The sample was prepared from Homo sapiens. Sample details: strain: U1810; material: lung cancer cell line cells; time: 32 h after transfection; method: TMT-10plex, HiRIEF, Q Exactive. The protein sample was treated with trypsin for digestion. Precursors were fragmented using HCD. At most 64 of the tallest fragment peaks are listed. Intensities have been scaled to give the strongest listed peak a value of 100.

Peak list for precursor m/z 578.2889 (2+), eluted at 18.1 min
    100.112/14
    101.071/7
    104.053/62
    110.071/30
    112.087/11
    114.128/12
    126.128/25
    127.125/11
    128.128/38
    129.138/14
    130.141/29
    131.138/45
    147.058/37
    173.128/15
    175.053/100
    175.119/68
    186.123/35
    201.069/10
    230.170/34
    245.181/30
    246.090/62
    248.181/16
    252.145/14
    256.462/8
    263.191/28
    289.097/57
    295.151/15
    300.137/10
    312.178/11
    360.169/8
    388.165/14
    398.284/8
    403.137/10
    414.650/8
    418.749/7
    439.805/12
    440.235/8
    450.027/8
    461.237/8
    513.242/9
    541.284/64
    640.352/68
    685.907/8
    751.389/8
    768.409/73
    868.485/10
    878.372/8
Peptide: [+43.0058]-MNVQVTQHR
Estimated confidence: 0.99
Chemical formula: C46H78N18O15S; Calculated mass: 1154.5615 Da; Error: +1.5 ppm; Intensity explained: 54%; Cleavages seen: 8 of 8; Protein's organism: Homo sapiens; Precursor neutral mass: 1154.563 Da
Peak annotations: 175.119 = y1, 312.178 = y2, 440.235 = y3, 541.284 = y4, 640.352 = y5, 768.409 = y6, 175.053 = b1, 289.097 = b2, 388.165 = b3, 295.151 = y2-NH3, 751.389 = y6-NH3, 147.058 = a1, 360.169 = a3, 101.071 = Imm-Q, 104.053 = Imm-M, 110.071 = Imm-H, 112.087 = Imm-R-NH3